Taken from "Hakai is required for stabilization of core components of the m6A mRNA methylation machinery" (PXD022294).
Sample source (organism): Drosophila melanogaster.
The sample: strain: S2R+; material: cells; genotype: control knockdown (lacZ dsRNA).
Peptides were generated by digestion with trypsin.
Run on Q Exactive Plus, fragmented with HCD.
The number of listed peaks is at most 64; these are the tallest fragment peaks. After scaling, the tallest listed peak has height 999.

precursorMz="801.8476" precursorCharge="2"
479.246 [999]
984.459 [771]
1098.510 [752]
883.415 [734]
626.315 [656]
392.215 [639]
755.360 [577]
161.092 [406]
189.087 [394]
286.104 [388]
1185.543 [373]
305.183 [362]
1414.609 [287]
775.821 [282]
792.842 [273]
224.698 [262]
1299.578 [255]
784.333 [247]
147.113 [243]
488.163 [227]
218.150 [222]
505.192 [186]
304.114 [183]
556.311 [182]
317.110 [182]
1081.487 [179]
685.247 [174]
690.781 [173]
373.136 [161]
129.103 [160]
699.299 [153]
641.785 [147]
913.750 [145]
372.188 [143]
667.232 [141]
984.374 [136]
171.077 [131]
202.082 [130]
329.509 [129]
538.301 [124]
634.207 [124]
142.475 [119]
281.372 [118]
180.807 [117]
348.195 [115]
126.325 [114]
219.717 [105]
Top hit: TSDNSNTQEFSSSAK
Probability correct: 99%
Calculated monoisotopic mass: 1601.6805 Da; Mass error: +0.1 ppm; Source protein: Brahma associated protein 155 kDa (mor, Q9VF03); Position in protein: 422-436; Organism: Drosophila melanogaster; Observed mass: 1601.681 Da; Order not fixed by the main ion series: T1-S2
Marked peaks: 147.113 [y1 +K], 218.150 [y2 +A], 305.183 [y3 +S], 392.215 [y4 +S], 479.246 [y5 +S], 626.315 [y6 +F], 755.360 [y7 +E], 883.415 [y8 +Q], 984.459 [y9 +T], 1098.510 [y10 +N], 1185.543 [y11 +S], 1299.578 [y12 +N], 1414.609 [y13 +D], 189.087 [b2 +TS], 304.114 [b3 +D], 505.192 [b5 +NS], 129.103 [y1-H2O], 1081.487 [y10-NH3], 641.785 [y12-NH3++], 699.299 [y13-NH3++], 171.077 [b2-H2O], 286.104 [b3-H2O], 488.163 [b5-NH3], 161.092 [a2], 792.842 [prec-H2O++], 202.082 [int NS], 317.110 [int SDN]